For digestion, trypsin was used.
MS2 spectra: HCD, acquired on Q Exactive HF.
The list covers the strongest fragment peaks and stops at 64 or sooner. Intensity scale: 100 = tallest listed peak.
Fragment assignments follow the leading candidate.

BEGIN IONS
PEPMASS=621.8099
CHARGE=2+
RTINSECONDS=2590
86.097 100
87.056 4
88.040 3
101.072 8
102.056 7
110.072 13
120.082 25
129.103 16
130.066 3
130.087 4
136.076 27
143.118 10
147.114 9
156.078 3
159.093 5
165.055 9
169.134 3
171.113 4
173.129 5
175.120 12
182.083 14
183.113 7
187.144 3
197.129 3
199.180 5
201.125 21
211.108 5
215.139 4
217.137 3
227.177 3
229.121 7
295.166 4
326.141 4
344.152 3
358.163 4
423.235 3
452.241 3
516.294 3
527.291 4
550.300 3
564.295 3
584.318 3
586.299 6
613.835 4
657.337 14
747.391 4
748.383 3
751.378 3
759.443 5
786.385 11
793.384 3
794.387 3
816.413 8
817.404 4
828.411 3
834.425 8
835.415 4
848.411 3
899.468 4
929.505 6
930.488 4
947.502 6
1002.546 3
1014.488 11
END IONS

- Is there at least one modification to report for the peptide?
  No.

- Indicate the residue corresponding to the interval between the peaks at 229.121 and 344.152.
  The interval measures 115.031 and matches aspartate (D), residue mass 115.027.

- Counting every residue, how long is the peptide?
  Peptide length = 10 residues.

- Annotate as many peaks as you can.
  175.120 is y1, 423.235 is y3, 586.299 is y4, 657.337 is y5, 786.385 is y6, 899.468 is y7, 1014.488 is y8, 229.121 is b2, 344.152 is b3, 211.108 is b2-H2O, 326.141 is b3-H2O, 102.056 is a1, 201.125 is a2, 358.163 is DLE internal, 86.097 is Imm-L/I, 88.040 is Imm-D, 120.082 is Imm-F, 136.076 is Imm-Y

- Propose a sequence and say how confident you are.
  EVDLEAYFTR
Posterior probability: 99%